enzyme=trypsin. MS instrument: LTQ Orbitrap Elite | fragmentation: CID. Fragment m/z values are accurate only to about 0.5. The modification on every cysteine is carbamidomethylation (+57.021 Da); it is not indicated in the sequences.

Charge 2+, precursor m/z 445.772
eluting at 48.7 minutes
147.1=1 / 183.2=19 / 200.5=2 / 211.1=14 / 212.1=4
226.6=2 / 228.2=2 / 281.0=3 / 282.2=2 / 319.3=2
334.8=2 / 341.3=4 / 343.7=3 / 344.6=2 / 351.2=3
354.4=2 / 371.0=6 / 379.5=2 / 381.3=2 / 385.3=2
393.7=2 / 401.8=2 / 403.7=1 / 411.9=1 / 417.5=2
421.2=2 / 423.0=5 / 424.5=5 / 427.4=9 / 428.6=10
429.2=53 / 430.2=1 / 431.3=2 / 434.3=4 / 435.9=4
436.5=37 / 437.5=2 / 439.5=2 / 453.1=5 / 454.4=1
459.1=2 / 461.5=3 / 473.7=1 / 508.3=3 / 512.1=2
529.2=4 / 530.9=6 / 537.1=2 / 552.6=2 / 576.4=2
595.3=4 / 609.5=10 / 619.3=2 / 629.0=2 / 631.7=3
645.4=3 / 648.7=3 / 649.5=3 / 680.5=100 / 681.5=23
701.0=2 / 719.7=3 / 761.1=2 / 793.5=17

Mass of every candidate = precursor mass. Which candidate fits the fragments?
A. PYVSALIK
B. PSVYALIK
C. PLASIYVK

C, i.e. PLASIYVK.

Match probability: 0.95
Assigned peaks: 183.2: a2, 211.1: b2, 228.2: y2-H2O, 282.2: b3, 351.2: b4-H2O, 436.5: precursor-H2O 2+, 609.5: y5, 645.4: b6, 680.5: y6, 681.5: y6 isotope, 793.5: y7